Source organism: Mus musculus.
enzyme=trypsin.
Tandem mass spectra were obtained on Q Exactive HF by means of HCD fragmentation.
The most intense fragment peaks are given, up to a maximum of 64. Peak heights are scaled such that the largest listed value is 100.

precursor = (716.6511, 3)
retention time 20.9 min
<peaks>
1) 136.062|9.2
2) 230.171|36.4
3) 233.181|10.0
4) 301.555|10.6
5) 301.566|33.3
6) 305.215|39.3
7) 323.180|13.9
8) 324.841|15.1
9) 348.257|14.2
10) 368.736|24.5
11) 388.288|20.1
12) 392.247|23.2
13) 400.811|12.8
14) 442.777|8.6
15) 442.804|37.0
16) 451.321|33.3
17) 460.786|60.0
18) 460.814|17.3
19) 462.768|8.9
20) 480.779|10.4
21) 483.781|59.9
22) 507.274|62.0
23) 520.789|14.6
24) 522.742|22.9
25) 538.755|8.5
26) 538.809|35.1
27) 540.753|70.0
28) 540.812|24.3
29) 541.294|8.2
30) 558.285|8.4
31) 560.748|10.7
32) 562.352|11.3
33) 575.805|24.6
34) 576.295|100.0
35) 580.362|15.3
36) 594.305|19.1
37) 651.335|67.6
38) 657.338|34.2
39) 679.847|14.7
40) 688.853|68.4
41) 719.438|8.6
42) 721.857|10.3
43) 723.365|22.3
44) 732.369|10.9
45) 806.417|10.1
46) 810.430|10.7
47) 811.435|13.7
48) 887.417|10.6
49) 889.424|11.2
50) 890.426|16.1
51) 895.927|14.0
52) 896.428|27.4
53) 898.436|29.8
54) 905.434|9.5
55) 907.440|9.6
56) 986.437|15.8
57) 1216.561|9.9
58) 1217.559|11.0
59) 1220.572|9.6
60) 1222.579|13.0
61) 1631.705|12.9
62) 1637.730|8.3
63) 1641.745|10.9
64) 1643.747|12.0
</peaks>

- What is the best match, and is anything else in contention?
  [+304.2071]-SDS[+79.9663]PES[+79.9663]DTEREK[+304.2071]
Match confidence: confident, 98%

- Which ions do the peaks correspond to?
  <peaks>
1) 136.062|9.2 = unknown
2) 230.171|36.4 = unknown
3) 233.181|10.0 = unknown
4) 301.555|10.6 = unknown
5) 301.566|33.3 = unknown
6) 305.215|39.3 = intact tag
7) 323.180|13.9 = unknown
8) 324.841|15.1 = unknown
9) 348.257|14.2 = unknown
10) 368.736|24.5 = y3++
11) 388.288|20.1 = unknown
12) 392.247|23.2 = b1+
13) 400.811|12.8 = unknown
14) 442.777|8.6 = unknown
15) 442.804|37.0 = unknown
16) 451.321|33.3 = y1+
17) 460.786|60.0 = unknown
18) 460.814|17.3 = unknown
19) 462.768|8.9 = unknown
20) 480.779|10.4 = unknown
21) 483.781|59.9 = y5++
22) 507.274|62.0 = b2+
23) 520.789|14.6 = unknown
24) 522.742|22.9 = unknown
25) 538.755|8.5 = unknown
26) 538.809|35.1 = unknown
27) 540.753|70.0 = unknown
28) 540.812|24.3 = unknown
29) 541.294|8.2 = y6++
30) 558.285|8.4 = unknown
31) 560.748|10.7 = unknown
32) 562.352|11.3 = y2-H2O+
33) 575.805|24.6 = y7-H3PO4++
34) 576.295|100.0 = b3-H3PO4+
35) 580.362|15.3 = y2+
36) 594.305|19.1 = unknown
37) 651.335|67.6 = unknown
38) 657.338|34.2 = unknown
39) 679.847|14.7 = unknown
40) 688.853|68.4 = y9-H3PO4++
41) 719.438|8.6 = y3-NH3+
42) 721.857|10.3 = unknown
43) 723.365|22.3 = unknown
44) 732.369|10.9 = unknown
45) 806.417|10.1 = unknown
46) 810.430|10.7 = unknown
47) 811.435|13.7 = unknown
48) 887.417|10.6 = unknown
49) 889.424|11.2 = unknown
50) 890.426|16.1 = unknown
51) 895.927|14.0 = unknown
52) 896.428|27.4 = unknown
53) 898.436|29.8 = unknown
54) 905.434|9.5 = unknown
55) 907.440|9.6 = unknown
56) 986.437|15.8 = unknown
57) 1216.561|9.9 = unknown
58) 1217.559|11.0 = unknown
59) 1220.572|9.6 = unknown
60) 1222.579|13.0 = unknown
61) 1631.705|12.9 = unknown
62) 1637.730|8.3 = unknown
63) 1641.745|10.9 = unknown
64) 1643.747|12.0 = unknown
</peaks>

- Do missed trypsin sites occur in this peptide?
  Missed cleavages: 1; C-terminal to R10.

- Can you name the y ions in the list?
  y1, y2, y3, y5 and y6.

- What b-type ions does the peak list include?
  b1 and b2.